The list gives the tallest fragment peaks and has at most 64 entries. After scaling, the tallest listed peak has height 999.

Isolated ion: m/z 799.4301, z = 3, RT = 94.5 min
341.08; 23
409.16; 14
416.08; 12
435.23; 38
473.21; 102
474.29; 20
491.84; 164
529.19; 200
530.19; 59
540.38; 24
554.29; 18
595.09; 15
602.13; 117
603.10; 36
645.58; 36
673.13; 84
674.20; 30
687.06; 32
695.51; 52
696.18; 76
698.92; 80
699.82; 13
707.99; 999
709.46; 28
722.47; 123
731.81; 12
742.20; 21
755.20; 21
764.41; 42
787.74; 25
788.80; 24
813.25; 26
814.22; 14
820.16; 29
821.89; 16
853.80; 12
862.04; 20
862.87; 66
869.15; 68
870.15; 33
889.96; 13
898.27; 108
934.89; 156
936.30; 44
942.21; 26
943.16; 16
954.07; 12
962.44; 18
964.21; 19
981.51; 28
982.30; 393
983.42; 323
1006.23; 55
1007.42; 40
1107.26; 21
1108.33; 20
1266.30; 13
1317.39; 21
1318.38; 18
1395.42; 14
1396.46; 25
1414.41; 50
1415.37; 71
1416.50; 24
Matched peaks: 707.99 [y11^2]; 982.30 [b7]; 529.19 [b3]; 491.84 [b7^2]; 934.89 [y15^2]; 722.47 [b12-18^2]; 602.13 [y3]; 898.27 [b15^2]; 473.21 [y2]; 673.13 [y4]; 698.92 [y11-18^2]; 869.15 [b6]; 530.19 [b3+i]; 1006.23 [y7]; 1414.41 [y11]; 764.41 [y12^2]; 1007.42 [y7+i]; 603.10 [y3+i]; 870.15 [b6+i]; 674.20 [y4+i]; 820.16 [y5]; 755.20 [b5]; 1317.39 [y10]; 1107.26 [y8]; 474.29 [y2+i]; 1318.38 [y10+i]
Candidates:
- [TMT6plex]-DAIPENLPPLTADFAED[Dehydrated]K[TMT6plex], 0.85
Mods: a TMT 6/10/11-plex tag on the N-terminus, dehydration on D17 and a TMT 6/10/11-plex tag on K18 | Chemical formula: C103[13C]8H172N22[15N]2O34 | Monoisotopic mass: 2395.2677 Da | Explained intensity: 71% | Bond coverage: 11 of 17 | Protein match: Albumin (ALB, P02769) | Residues: 319-336 | Neutral mass: 2395.268 Da | Order taken from the database: D1-I3, P4-E5, P9-L10, A12-D13, D17-K18

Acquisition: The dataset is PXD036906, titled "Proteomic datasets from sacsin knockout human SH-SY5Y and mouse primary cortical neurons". Sample: Mus musculus. The protein sample was treated with trypsin for digestion. Fragmentation was carried out by CID. Fragment m/z values are accurate only to about 0.5.